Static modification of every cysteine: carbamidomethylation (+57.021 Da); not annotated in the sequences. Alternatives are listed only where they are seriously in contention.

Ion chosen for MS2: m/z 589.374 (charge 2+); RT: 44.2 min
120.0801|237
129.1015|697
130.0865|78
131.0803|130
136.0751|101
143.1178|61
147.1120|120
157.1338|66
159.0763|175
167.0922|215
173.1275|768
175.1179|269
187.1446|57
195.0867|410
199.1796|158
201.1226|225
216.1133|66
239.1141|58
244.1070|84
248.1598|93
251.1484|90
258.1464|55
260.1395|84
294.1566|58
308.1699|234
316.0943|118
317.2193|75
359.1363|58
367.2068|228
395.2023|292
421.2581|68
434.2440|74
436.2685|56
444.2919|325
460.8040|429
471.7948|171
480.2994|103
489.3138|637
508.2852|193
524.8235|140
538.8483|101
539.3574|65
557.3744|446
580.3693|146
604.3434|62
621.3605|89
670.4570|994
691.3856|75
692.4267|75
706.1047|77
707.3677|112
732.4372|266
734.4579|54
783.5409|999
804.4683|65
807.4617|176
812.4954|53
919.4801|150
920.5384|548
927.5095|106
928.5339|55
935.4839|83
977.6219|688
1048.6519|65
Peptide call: TVGHLLLGIVR, 99%
Theoretical neutral mass: 1176.7343 Da
Matched intensity: 60%
Backbone bonds with an ion: 8 of 10
Taxon: Caenorhabditis elegans
Precursor neutral mass: 1176.733 Da
Order taken from the database: G8-V10
Ion assignments: 167.0922 = int(GH-CO), 173.1275 = a2, 175.1179 = y1, 195.0867 = int(GH), 201.1226 = b2, 251.1484 = int(HL), 258.1464 = b3, 294.1566 = int(VGH), 308.1699 = int(GHL), 367.2068 = a4, 395.2023 = b4, 444.2919 = y4, 460.8040 = y8 2+, 489.3138 = y9 2+, 508.2852 = b5, 538.8483 = y10 2+, 557.3744 = y5, 580.3693 = p-H2O 2+, 670.4570 = y6, 734.4579 = b7, 783.5409 = y7, 977.6219 = y9

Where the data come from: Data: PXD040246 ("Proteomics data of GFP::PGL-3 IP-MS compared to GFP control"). Organism(s): Caenorhabditis elegans. Experimental condition: material: embryos; treatment: heat stress (26 °C); extract: GFP-Trap immunoprecipitation. Proteins were subjected to digestion with trypsin. Instrument: Orbitrap Exploris 480; fragmentation: HCD.